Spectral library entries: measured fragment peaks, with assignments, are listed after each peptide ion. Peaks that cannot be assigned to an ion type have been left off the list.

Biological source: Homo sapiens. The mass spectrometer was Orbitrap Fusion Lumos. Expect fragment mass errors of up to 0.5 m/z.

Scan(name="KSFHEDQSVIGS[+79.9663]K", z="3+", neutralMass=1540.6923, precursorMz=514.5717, mz_values=np.array([129.12, 147.17, 186.14, 216.19, 335.82, 371.19, 457.49, 481.91, 484.31, 485.23, 508.90, 583.31, 601.35, 670.31, 698.50]), intensity_values=np.array([59, 25, 29, 29, 16, 68, 25, 40, 100, 13, 32, 37, 23, 15, 40]), ion=["y1-H2O+", "y1+", "y3++", "b2+ or y2-H3PO4+", "y6++", "y3+", "y8++", "precursor-H3PO4+++", "y4+", "y4+ isotope", "precursor-H2O+++", "y5+", "a5+", "y6+", "b12++"])
Confidence in the match: confident

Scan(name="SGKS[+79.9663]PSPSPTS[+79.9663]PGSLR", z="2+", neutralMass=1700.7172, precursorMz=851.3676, mz_values=np.array([175.04, 255.20, 273.16, 288.25, 342.20, 440.21, 526.31, 529.37, 606.26, 710.30, 796.56, 797.57, 894.56, 963.58, 978.54, 980.60, 981.60, 1061.62, 1078.54, 1164.75, 1165.65, 1262.73]), intensity_values=np.array([27, 12, 53, 18, 51, 24, 20, 100, 13, 16, 12, 13, 15, 14, 14, 19, 40, 10, 19, 12, 37, 11]), ion=["y1+", "b3-H2O+", "b3+", "y2+", "b4-H3PO4+", "b4+", "b6-H3PO4+", "y5+", "b6-H2O+", "b8-H3PO4+", "y8-H3PO4+", "y7+", "y8+", "y9-H2O+", "a10+", "y10-H3PO4+", "y9+", "y10-NH3+", "y10+", "y12-H3PO4+", "y11+", "y12+"])
Confidence in the match: probable
Lower-ranked matches: SGKS[+79.9663]PSPSPT[+79.9663]SPGSLR (unlikely)